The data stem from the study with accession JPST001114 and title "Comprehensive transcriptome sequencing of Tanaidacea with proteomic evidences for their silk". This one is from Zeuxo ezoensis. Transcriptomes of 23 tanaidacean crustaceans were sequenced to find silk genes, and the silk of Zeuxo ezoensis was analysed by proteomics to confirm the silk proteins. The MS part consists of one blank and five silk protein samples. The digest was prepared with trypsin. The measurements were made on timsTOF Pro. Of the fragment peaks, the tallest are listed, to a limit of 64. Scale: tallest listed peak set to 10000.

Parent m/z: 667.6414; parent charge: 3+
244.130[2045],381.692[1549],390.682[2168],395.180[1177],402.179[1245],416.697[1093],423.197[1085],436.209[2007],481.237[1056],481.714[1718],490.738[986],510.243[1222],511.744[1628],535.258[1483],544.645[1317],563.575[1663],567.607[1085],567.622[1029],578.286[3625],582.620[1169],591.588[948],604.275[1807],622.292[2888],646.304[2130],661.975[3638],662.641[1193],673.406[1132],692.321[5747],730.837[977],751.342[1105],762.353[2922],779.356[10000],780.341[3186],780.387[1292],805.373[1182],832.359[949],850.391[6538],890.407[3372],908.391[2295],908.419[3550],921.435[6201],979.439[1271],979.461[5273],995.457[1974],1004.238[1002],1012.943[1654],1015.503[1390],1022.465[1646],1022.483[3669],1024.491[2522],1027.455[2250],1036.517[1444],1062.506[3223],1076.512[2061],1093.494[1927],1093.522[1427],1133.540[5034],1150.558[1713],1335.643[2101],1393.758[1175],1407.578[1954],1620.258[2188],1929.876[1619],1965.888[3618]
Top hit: [+57.0215]-SRAYSASQATAASNAASSSR
Assignment confidence: 65%
Precursor neutral mass: 1999.902 Da
Identified fragments: 244.130: internal ATA, 390.682: b7^2, 416.697: y9-H2O^2, 436.209: y4, 481.714: b9-NH3^2, 511.744: y11^2, 535.258: b4, 578.286: y6, 604.275: b5-H2O, 622.292: b5, 646.304: b13-H2O^2, 661.975: prec-NH3^3, 692.321: y7, 762.353: b7-H2O, 779.356: y8, 850.391: y9, 890.407: b8-H2O, 908.419: b8, 921.435: y10, 979.461: b9, 1022.483: y11, 1062.506: b10-H2O, 1093.522: y12, 1133.540: b11-H2O